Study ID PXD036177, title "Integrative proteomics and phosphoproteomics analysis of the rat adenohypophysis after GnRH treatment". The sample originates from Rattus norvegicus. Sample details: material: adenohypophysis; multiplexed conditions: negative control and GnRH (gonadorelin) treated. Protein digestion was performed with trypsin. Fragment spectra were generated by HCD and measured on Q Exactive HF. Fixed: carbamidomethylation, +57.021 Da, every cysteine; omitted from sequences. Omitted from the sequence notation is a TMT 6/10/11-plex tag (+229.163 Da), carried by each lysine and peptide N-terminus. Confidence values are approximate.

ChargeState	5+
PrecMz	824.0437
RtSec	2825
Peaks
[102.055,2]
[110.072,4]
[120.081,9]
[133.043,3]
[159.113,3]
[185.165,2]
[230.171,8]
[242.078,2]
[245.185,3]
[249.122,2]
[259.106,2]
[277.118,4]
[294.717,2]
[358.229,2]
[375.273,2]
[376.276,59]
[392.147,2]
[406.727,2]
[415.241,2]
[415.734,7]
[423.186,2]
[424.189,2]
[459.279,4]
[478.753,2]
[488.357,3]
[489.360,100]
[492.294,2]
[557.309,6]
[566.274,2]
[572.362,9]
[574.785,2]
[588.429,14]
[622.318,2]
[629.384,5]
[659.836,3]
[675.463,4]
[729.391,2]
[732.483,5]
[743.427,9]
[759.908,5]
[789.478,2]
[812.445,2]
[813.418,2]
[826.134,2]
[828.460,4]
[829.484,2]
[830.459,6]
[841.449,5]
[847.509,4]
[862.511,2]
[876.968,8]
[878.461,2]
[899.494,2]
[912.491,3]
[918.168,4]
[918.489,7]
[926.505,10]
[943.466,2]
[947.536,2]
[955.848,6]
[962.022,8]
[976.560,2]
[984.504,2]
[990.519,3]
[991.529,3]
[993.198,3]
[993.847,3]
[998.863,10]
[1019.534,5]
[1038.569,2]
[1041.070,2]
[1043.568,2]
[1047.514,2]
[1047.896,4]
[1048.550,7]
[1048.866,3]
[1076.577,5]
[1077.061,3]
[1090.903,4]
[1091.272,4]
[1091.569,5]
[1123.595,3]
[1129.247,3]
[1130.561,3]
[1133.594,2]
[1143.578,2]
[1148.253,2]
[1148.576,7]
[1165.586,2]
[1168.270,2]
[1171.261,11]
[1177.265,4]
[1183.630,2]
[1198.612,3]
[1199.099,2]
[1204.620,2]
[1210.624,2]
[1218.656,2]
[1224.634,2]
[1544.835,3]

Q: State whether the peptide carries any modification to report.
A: No reportable modification.

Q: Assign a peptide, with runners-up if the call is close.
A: QTIGNSCGTIGLIHAVANNQDKLEFEDGSVLK
Match confidence: probable

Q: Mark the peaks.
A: 102.055 imm(E) | 110.072 imm(H) | 120.081 imm(F) | 133.043 imm(C(cam)) | 230.171 tag ion | 245.185 y2^2 | 249.122 int EF-28 | 259.106 int GNS | 277.118 int EF | 294.717 y3^2 | 358.229 b1 | 376.276 y1 | 392.147 int FED | 459.279 b2 | 489.360 y2 | 572.362 b3 | 588.429 y3 | 629.384 b4 | 675.463 y4 | 732.483 y5 | 743.427 b5 | 812.445 y18^3 | 830.459 b6 | 841.449 b14^2 | 847.509 y6 | 876.968 b15^2 | 926.505 b16^2 | 962.022 b17^2 | 976.560 y7 | 1047.514 b8 | 1130.561 b9-18 | 1544.835 b13

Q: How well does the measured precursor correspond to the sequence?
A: The calculated m/z is 824.0459, so the error is -2.6 ppm.

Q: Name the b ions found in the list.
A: b1, b2, b3, b4, b5, b6, b8, b13, b14, b15, b16 and b17.

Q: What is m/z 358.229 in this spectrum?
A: m/z 358.229: b1, the first residue (Q), charge 1+.

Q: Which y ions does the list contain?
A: y1, y2, y3, y4, y5, y6, y7 and y18.